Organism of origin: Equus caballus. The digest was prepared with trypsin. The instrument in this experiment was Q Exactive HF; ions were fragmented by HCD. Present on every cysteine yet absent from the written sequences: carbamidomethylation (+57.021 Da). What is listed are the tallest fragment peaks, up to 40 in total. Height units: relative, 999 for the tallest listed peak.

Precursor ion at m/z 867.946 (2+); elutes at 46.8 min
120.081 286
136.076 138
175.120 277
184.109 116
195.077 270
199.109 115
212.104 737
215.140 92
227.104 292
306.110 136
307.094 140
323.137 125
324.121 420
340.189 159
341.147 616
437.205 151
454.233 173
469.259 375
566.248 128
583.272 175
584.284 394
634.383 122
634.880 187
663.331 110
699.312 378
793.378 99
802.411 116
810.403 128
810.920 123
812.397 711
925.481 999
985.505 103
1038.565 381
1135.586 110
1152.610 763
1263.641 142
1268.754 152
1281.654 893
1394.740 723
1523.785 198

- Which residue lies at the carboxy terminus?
  That is arginine (R).

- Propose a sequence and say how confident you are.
  NPELENLLLDDFFR
Probability: 99%
Competing matches: none

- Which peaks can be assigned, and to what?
  y1 175.120
y3 469.259
y4 584.284
y5 699.312
y6 812.397
y7 925.481
y8 1038.565
y9 1152.610
y10 1281.654
y11 1394.740
y12 1523.785
y13²⁺ 810.920
b2 212.104
b3 341.147
b4 454.233
b5 583.272
b7 810.403
y9-NH3 1135.586
y10-H2O 1263.641
y13-NH3²⁺ 802.411
b2-NH3 195.077
b3-H2O 323.137
b3-NH3 324.121
b4-NH3 437.205
b5-NH3 566.248
b7-NH3 793.378
a2 184.109
internal PE-CO 199.109
internal PE 227.104
internal PEL 340.189
immonium F 120.081

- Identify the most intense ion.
  The ion y7 accounts for m/z 925.481: the last 7 residues (LLDDFFR), charge 1+.